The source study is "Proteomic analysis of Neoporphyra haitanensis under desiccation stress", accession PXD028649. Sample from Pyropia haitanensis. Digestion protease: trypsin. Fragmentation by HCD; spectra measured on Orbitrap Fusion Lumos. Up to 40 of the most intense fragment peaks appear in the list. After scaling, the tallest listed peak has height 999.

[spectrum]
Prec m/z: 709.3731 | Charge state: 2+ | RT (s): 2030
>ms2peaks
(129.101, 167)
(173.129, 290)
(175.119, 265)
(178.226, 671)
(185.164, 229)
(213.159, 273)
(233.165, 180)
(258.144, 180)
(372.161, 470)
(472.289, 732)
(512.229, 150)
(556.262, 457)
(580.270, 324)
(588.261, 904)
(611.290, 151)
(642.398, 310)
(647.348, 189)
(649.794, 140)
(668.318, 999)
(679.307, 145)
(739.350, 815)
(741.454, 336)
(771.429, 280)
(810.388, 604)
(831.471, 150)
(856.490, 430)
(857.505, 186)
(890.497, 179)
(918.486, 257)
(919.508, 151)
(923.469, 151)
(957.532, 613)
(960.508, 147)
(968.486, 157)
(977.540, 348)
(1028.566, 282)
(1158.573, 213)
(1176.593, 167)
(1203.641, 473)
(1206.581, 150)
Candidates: {"ELM[Oxidation]ATDVAVPLSR": "confident, 99%"}
Chemical formula: C60H104N16O21S; Monoisotopic mass: 1416.7283 Da; Explained intensity: 27%; Measured neutral mass: 1416.732 Da; Order not shown by the fragments: E1-M3, A8-V9, P10-S12
Peak assignments:
472.289,y4
957.532,y9
372.161,b3-H2O
856.490,y8
741.454,y7
642.398,y6
1028.566,y10
175.119,y1
1158.573,y11-NH3